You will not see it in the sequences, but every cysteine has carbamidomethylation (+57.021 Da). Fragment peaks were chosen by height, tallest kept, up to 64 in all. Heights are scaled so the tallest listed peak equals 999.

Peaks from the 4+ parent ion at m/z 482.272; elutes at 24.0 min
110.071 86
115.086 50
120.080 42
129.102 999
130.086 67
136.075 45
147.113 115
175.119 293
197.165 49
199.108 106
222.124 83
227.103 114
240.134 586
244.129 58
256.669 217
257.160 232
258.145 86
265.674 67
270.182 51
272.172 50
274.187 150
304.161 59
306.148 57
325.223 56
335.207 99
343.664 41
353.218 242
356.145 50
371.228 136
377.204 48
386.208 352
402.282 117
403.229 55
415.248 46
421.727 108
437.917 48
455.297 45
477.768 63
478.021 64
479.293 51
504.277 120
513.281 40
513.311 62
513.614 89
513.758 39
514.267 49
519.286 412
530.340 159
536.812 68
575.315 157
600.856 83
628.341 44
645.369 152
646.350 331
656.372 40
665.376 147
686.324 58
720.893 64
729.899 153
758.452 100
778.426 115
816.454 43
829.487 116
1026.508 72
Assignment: EKIPEEKDKALDQKVR
Estimated confidence: almost certain, 99%
Mods: none
Chemical formula: C83H144N24O28
Bond coverage: 14 of 15
Species: Homo sapiens
Measured neutral mass: 1925.059 Da
Fragment annotation:
m/z 240.134: b2-H2O
m/z 519.286: y13³⁺
m/z 175.119: y1
m/z 353.218: b3-H2O
m/z 257.160: y2-NH3
m/z 530.340: y4
m/z 729.899: y12²⁺
m/z 645.369: y5
m/z 274.187: y2
m/z 665.376: y11²⁺
m/z 371.228: b3
m/z 402.282: y3
m/z 829.487: y7
m/z 778.426: y13²⁺
m/z 227.103: internal PE
m/z 199.108: internal PE-CO
m/z 758.452: y6
m/z 258.145: b2
m/z 600.856: y10²⁺
m/z 536.812: y9²⁺
m/z 265.674: y4²⁺
m/z 478.021: precursor-H2O⁴⁺+i
m/z 720.893: y12-H2O²⁺
m/z 477.768: precursor-H2O⁴⁺
m/z 513.311: y4-NH3
m/z 244.129: internal KD
m/z 479.293: y8²⁺
m/z 356.145: internal PEE
m/z 415.248: y7²⁺
m/z 628.341: y5-NH3
m/z 656.372: y11-H2O²⁺

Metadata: This one is from Homo sapiens. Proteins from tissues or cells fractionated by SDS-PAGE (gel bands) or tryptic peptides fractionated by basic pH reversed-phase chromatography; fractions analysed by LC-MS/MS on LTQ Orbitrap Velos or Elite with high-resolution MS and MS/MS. Recorded for this sample: clinical group: histologically normal; time: adult; material: frontal cortex; extract: basic reversed-phase peptide fractionation; method: basic reversed-phase fractionation, LTQ Orbitrap Elite; fraction: 04. Proteins were digested with trypsin. The technique used to fragment the peptides was HCD.